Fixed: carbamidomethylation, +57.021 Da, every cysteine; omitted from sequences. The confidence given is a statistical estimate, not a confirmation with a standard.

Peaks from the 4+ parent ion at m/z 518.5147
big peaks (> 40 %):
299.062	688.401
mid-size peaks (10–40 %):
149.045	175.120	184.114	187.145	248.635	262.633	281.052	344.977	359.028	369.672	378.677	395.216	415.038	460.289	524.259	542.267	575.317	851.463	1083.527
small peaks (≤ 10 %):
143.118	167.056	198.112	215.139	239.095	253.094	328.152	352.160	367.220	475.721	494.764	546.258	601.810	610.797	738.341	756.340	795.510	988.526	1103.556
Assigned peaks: 175.120 y1 | 187.145 TI-CO internal | 198.112 b3(2+) | 215.139 TI internal | 253.094 DH internal | 262.633 b4(2+) | 328.152 b5(2+) | 352.160 VDH internal | 367.220 a3 | 369.672 b6-H2O(2+) | 378.677 b6(2+) | 395.216 b3 | 460.289 y4 | 494.764 y8(2+) | 524.259 b4 | 542.267 b9(2+) | 575.317 y5 | 601.810 y10(2+) | 610.797 b10(2+) | 688.401 y6 | 738.341 b6-H2O | 851.463 y7 | 988.526 y8 | 1083.527 b9 | 1103.556 y9
First choice: RTHEMTIVDHYLDTLAR (99%)
Modified residues: none; Chemical formula: C89H143N27O28S; Monoisotopic mass: 2070.0317 Da; Explained intensity: 56%; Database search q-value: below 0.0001

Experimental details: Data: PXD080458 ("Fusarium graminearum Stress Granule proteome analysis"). Source species: Fusarium graminearum. Conditions of this sample: extract: stress granule-enriched fraction. The proteins had been digested by trypsin. The data come from Q Exactive.